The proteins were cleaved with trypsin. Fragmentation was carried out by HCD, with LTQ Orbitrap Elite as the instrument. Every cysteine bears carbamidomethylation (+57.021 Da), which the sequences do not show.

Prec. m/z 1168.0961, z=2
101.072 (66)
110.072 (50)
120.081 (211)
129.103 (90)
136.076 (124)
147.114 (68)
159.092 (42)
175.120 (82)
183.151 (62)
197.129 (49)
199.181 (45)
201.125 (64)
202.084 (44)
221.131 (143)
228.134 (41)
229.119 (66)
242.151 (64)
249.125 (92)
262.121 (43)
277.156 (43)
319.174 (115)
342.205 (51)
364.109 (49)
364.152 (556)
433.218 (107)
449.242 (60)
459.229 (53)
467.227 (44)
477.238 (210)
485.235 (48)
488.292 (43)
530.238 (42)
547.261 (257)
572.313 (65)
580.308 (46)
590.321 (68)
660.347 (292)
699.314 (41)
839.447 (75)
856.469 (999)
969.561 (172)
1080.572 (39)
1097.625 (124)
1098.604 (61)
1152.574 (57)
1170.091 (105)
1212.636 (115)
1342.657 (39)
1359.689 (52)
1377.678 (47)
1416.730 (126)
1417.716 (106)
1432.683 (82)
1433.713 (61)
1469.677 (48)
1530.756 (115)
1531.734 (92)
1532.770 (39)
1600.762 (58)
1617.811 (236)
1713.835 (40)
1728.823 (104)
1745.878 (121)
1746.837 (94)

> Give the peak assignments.
175.120	y1
319.174	y3
433.218	y4
547.261	y5
660.347	y6
856.469	y8
969.561	y9
1212.636	y11
1416.730	y13
1617.811	y15
1745.878	y16
249.125	b2
364.152	b3
477.238	b4
590.321	b5
530.238	y5-NH3
839.447	y8-NH3
1728.823	y16-NH3
459.229	b4-H2O
572.313	b5-H2O
221.131	a2
449.242	a4
197.129	int. PV
201.125	int. DL-CO
202.084	int. SN
228.134	int. LN
229.119	int. DL
242.151	int. LQ
342.205	int. DLL
101.072	Q immonium
120.081	F immonium

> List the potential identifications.
TFDLLQSNGFDQLPVLNNSGR [confident, 99%]

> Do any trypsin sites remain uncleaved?
No.